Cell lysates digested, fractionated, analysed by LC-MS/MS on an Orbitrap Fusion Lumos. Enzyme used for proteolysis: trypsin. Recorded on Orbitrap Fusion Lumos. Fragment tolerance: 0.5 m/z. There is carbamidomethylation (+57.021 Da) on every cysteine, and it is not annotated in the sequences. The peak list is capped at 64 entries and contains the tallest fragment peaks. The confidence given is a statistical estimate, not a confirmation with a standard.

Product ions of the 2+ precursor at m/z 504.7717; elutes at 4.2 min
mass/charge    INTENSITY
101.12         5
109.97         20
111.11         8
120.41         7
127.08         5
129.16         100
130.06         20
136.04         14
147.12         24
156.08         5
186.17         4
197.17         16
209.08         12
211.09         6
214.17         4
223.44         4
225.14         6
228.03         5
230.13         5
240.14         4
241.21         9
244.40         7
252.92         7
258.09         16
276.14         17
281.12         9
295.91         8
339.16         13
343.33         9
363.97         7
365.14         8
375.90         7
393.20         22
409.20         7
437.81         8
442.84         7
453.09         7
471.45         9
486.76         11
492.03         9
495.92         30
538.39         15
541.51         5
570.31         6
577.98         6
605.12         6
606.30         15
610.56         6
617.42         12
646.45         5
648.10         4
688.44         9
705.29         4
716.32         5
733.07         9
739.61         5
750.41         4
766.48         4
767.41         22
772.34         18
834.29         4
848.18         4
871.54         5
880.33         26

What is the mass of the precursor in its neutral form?
1007.529 Da = 2 × (m/z − 1.00728).

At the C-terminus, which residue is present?
Lysine (K)

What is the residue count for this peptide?
Peptide length = 8 residues.

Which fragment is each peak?
147.12 y1
880.33 y7
492.03 b4
605.12 b5
129.16 y1-H2O
705.29 a6
834.29 a7
258.09 b2-H2O or y2-H2O
276.14 y2 or b2
733.07 b6 or y6
495.92 p-H2O 2+

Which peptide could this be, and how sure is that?
QFSELKEK
Reliability: 95%
Alternatives: none close